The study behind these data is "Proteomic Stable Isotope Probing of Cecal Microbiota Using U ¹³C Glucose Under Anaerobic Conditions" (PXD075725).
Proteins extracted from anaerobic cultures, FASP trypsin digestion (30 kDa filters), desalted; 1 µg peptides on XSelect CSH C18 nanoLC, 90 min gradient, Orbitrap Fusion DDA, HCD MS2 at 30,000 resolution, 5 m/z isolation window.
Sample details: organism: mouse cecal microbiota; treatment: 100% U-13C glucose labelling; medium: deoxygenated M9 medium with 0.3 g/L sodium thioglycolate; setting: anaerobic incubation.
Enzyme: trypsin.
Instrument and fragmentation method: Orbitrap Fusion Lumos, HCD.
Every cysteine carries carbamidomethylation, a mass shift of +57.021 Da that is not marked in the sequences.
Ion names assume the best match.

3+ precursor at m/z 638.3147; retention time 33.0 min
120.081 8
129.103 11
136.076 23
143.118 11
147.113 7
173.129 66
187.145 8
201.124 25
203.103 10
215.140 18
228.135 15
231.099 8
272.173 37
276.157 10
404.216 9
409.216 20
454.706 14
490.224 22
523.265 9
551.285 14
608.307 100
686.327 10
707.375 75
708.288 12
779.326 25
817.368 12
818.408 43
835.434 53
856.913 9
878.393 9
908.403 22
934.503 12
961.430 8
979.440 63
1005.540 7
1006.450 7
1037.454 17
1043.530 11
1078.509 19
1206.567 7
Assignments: [(147.11, "y1 +K"), (276.16, "y2 +E"), (404.22, "y3 +Q"), (551.29, "y4 +F"), (608.31, "y5 +G"), (707.38, "y6 +V"), (835.43, "y7 +Q"), (934.50, "y8 +V"), (1005.54, "y9 +A"), (856.91, "y15^2"), (201.12, "b2 +TV"), (908.40, "b8"), (454.71, "b8^2"), (979.44, "b9 +A"), (490.22, "b9^2"), (1078.51, "b10 +V"), (1206.57, "b11 +Q"), (129.10, "y1-H2O"), (818.41, "y7-NH3"), (409.22, "y7-H2O^2"), (961.43, "b9-H2O"), (173.13, "a2"), (228.14, "VQ internal"), (120.08, "imm. F"), (136.08, "imm. Y")]
Shortlist:
#1 TVDKDGYEAVQVGFQEK, 99%
Elemental formula: C84H129N21O30; Matched intensity: 77%; Bonds covered: 10 of 16; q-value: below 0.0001; Order not shown by the fragments: T1-V2, D3-E8